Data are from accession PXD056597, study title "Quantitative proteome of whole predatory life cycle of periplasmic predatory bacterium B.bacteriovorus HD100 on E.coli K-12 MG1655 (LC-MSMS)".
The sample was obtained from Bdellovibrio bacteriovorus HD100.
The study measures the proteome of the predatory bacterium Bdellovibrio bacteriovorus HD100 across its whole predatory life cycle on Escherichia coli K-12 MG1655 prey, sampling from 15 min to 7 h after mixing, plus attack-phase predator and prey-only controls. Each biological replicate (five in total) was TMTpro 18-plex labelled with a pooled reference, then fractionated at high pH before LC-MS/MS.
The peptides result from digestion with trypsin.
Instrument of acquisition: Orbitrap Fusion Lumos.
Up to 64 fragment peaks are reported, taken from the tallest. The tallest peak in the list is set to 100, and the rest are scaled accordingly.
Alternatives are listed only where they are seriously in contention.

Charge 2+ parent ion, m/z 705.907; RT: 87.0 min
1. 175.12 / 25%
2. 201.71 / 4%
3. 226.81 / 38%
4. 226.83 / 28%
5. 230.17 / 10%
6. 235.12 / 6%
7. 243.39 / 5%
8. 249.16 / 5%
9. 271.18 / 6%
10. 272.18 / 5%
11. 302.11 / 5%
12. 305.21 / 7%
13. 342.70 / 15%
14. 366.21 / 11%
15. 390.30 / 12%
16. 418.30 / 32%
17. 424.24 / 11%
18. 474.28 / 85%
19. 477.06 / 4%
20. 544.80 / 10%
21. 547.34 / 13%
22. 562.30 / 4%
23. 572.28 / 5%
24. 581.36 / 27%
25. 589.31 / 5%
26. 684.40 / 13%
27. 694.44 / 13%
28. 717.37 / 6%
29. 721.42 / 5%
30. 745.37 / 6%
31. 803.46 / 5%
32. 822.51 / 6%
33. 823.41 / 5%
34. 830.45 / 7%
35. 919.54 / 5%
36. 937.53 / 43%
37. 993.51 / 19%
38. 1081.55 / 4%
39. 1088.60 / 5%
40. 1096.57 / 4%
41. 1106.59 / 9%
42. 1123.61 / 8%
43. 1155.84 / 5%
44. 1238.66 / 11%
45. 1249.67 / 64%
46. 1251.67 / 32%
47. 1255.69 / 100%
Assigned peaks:
175.12	y1
271.18	y2-17
302.11	DW internal
305.21	cleaved tag
390.30	a1
418.30	b1
474.28	y3
572.28	y4-17
581.36	b2
589.31	y4
694.44	b3
717.37	y5
822.51	b4
830.45	y6
937.53	b5
993.51	y7
1106.59	b6-17
1123.61	b6
Peptide: [TMTpro]-LYLQDWLR
Certainty: very strong
Elemental formula: C61[13C]7H104N14[15N]2O16
Theoretical neutral mass: 1409.7992 Da
Explained intensity: 42%
Bond coverage: 7 of 7
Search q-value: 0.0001
Source protein: PilZ domain-containing protein (Bd2059, Q6MLF2)
Location: 226-233
Species: Bdellovibrio bacteriovorus
Precursor neutral mass: 1409.799 Da
Residues whose order the peaks leave open: none